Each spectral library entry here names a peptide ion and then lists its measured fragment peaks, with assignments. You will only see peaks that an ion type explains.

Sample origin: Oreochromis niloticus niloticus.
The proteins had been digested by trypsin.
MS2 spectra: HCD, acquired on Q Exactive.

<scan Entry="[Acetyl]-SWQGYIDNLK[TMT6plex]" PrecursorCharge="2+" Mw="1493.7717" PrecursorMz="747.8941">
<productMz>101.0711 136.0755 158.0922 159.0915 186.0871 193.0969 221.0916 229.1181 230.0767 230.1697 298.1181 315.1445 316.1286 343.1602 349.1499 372.1666 376.2751 426.1765 444.1873 483.1981 484.1817 489.3592 501.2086 581.3257 586.3740 603.4022 700.4208 701.4023 718.4290 814.4882 831.5129 994.5757 1034.5735 1051.5964 1162.6295</productMz>
<intensity>69 98 24 1000 114 16 17 12 17 204 487 256 61 22 46 74 440 40 99 120 21 147 268 20 23 285 16 37 335 18 252 61 27 202 24</intensity>
<ann>"imm Q" "imm Y" "internal QG-CO" "imm W" "internal QG" "internal GY-CO" "internal GY" "internal ID" "internal DN" "cleaved tag" "b2-H2O" "internal WQ" "b2" "internal IDN" "internal QGY" "internal WQG" "y1" "b3-H2O" "b3" "b4-H2O" "b4-NH3" "y2" "b4" "y8-H2O^2" "y3-NH3" "y3" "y4-H2O" "y4-NH3" "y4" "y5-NH3" "y5" "y6" "y7-NH3" "y7" "y8-NH3"</ann>
</scan>
Chance of being right: 99%

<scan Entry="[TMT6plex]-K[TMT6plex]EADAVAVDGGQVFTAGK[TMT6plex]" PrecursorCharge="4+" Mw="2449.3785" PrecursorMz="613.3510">
<productMz>101.0711 115.0502 120.0807 171.1125 173.0555 186.0863 221.1280 230.0767 230.1697 231.1122 249.1227 376.2750 433.2965 451.7702 487.2885 504.3336 536.8229 572.3416 605.3815 621.8756 679.3890 707.9004 734.4389 736.4102 752.4494 800.4395 902.5332 1072.6366 1143.6755</productMz>
<intensity>184 111 583 60 73 61 63 63 1000 85 57 316 640 342 281 426 557 987 408 313 411 136 59 165 243 223 66 67 65</intensity>
<ann>"imm Q" "internal GG" "imm F" "internal AV" "internal DG" "internal GQ" "internal FT-CO" "internal DGG" "cleaved tag" "internal FT-H2O" "internal FT" "y1" "y2" "b4^2" "b5^2" "y3" "b6^2" "b7^2" "y4" "b8^2" "b9^2" "b10^2" "y5-H2O" "b11^2" "y5" "b12^2" "b4" "b6" "b7"</ann>
</scan>
Chance of being right: 99%

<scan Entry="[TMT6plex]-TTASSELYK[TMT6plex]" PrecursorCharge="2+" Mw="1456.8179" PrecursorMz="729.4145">
<productMz>102.0552 136.0757 230.1699 303.2225 331.2174 376.2753 404.2697 432.2647 475.3083 503.3029 539.3394 590.3351 652.4232 677.3647 720.4117 778.4099 781.4626 788.3967 806.4083 868.4981 919.4936 955.5306 1026.5691 1082.5510 1127.6138</productMz>
<intensity>28 64 1000 86 147 305 31 104 35 96 130 59 98 51 60 44 28 31 191 60 107 71 44 44 71</intensity>
<ann>"imm E" "imm Y" "cleaved tag" "a1" "b1" "y1" "a2" "b2" "a3" "b3" "y2" "b4" "y3" "b5" "p-H2O^2" "a6" "y4" "b6-H2O" "b6" "y5" "b7" "y6" "y7" "b8" "y8"</ann>
</scan>
Chance of being right: 99%